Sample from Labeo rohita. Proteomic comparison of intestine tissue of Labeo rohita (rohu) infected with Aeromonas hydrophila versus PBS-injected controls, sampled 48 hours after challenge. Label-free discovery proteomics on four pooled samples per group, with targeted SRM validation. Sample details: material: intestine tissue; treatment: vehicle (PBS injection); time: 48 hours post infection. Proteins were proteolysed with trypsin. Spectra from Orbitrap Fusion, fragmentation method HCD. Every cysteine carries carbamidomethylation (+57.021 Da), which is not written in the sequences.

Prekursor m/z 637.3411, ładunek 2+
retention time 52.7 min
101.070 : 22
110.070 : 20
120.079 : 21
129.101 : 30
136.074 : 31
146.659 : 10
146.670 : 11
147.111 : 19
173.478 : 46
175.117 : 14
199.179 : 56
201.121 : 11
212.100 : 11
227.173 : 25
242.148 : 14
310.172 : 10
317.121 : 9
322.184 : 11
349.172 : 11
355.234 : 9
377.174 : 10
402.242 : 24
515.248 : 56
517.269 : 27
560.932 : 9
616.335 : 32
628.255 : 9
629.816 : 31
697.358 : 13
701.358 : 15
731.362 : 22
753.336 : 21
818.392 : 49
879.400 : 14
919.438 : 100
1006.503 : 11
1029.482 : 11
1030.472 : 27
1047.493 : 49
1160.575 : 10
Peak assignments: imm Q = 101.070; y1 = 175.117; a2 = 199.179; b2 = 227.173; internal LQ = 242.148; b3 = 355.234; y3 = 402.242; y9-H2O^2 = 515.248; y4 = 517.269; y5 = 616.335; y6 = 731.362; y7 = 818.392; y8 = 919.438; y9-H2O = 1029.482; y9-NH3 = 1030.472; y9 = 1047.493; y10 = 1160.575
Interpretation: LLQTSDVDNLR
Conf.: confident
Formula: C53H92N16O20
Mass error: +0.2 ppm
Matched intensity: 59%
Cleavages seen: 9 of 10
Neutral mass: 1272.668 Da
Order not shown by the fragments: N9-L10